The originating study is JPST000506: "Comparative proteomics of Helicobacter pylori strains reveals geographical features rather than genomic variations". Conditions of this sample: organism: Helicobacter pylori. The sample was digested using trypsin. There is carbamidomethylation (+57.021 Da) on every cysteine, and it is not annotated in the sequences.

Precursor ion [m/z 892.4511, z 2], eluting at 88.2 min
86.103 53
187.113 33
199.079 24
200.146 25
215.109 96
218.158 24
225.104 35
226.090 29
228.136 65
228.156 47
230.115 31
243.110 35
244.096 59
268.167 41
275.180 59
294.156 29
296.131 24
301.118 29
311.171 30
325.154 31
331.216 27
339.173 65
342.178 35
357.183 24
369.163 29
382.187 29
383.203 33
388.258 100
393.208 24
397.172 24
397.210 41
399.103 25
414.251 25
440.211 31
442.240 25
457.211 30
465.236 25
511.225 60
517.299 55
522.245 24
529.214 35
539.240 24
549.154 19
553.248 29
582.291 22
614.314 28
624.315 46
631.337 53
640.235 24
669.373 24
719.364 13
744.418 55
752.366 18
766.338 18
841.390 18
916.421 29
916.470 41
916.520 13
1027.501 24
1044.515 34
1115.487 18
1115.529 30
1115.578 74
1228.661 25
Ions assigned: 218.158 y2, 275.180 y3, 388.258 y4, 517.299 y5, 631.337 y6, 744.418 y7, 916.470 y9, 1044.515 y10, 1115.578 y11, 1228.661 y12, 215.109 b2, 442.240 b4, 669.373 b6, 614.314 y6-NH3, 1027.501 y10-NH3, 539.240 b5-NH3, 187.113 a2, 301.118 int. QGD, 339.173 int. INE-H2O, 342.178 int. VQN, 357.183 int. INE, 457.211 int. DVQN
Rank 1: VDVQNLAQGDINELGAK
Confidence: very strong, 99%
PTMs: none
Chemical formula: C75H126N22O28
Share of listed intensity explained: 43%
Protein: Flagellar hook-associated protein 2 (fliD, P96786)
Position in protein: 100-116
Order not fixed by the main ion series: V1-D2, V3-Q4, G9-D10, A16-K17